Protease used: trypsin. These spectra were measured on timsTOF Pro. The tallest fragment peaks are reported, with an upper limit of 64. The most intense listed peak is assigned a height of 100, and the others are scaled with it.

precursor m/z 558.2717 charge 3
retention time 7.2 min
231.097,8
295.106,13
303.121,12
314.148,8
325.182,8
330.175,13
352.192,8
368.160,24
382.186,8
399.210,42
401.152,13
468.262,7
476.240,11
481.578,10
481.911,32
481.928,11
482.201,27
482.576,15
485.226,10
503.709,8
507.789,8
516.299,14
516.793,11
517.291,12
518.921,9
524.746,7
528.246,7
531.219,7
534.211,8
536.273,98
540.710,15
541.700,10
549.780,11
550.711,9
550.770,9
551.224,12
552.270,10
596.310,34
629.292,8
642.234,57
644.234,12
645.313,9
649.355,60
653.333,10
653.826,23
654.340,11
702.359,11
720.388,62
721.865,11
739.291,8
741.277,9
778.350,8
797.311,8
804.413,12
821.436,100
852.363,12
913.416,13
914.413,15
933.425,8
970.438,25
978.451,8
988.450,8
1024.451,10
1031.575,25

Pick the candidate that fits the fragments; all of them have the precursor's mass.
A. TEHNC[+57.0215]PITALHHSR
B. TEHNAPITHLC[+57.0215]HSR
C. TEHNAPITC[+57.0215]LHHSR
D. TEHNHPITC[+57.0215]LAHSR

A, TEHNC[+57.0215]PITALHHSR. Matched b and y fragment ions: 18 for A, 8 for B, 12 for C and 7 for D.

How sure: firm
Annotated peaks: 231.097 is b2; 325.182 is y5 2+; 352.192 is y6-NH3 2+; 368.160 is b3; 382.186 is y3-NH3; 399.210 is y3; 481.578 is y12 3+; 482.201 is b4; 516.299 is y9 2+; 536.273 is y4; 552.270 is precursor-H2O 3+; 596.310 is y10 2+; 629.292 is b11-NH3 2+; 642.234 is b5; 649.355 is y5; 653.333 is y11 2+; 720.388 is y6; 721.865 is y12 2+; 739.291 is b6; 804.413 is y7-NH3; 821.436 is y7; 852.363 is b7; 1024.451 is b9; 1031.575 is y9